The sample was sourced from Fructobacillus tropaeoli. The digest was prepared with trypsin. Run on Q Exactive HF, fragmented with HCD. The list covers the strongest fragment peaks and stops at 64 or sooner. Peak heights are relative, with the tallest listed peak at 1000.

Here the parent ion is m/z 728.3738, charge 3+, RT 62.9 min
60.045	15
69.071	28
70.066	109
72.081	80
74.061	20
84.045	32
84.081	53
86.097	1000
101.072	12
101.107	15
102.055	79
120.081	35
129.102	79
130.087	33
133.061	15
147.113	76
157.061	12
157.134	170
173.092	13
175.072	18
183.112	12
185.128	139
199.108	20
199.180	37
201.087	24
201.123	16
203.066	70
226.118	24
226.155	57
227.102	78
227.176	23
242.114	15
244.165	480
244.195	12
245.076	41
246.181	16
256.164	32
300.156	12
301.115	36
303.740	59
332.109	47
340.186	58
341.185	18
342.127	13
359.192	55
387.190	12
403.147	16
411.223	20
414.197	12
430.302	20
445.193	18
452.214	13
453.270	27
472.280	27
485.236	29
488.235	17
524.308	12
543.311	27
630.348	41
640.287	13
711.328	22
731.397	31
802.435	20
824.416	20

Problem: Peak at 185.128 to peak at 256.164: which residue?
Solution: For a gap of 71.036, the match is alanine (A), with residue mass 71.037.

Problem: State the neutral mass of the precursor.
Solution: By the relation M = (m/z − 1.00728) × 3, M is 2182.100 Da.

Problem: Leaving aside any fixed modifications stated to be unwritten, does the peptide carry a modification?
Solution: Modifications to report: none.

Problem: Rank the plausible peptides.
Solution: ALANDPEILISDEATSALDPK
Posterior probability: 0.99

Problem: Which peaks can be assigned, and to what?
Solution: imm(L/I) (86.097); y(2) (244.165); a(2) (157.134); b(2) (185.128); imm(P) (70.066); y(1)-H2O (129.102); imm(E) (102.055); internal PE (227.102); y(1) (147.113); internal SD (203.066); internal PEI (340.186); y(2)-H2O (226.155); y(3) (359.192); imm(K-NH3) (84.081); internal SDE (332.109); y(6) (630.348); internal DE (245.076); internal IL-CO (199.180); internal AND (301.115); y(1)-NH3 (130.087); imm(E-H2O) (84.045); b(3) (256.164); y(7) (731.397); b(5) (485.236); internal PEIL (453.270); y(4) (472.280); y(5) (543.311); internal EA (201.087); internal IL (227.176); b(7) (711.328); internal PE-CO (199.108); b(8) (824.416); y(8) (802.435); y(1)++ (74.061); internal ISDE (445.193); internal SD-CO (175.072); y(3)-H2O (341.185); internal IS (201.123); internal SDEA (403.147); imm(K) (101.107); imm(S) (60.045); internal DPE (342.127); internal AT (173.092); internal IS-H2O (183.112); internal SALD (387.190); internal ALD (300.156); internal LAND (414.197)

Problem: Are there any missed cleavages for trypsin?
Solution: No missed sites.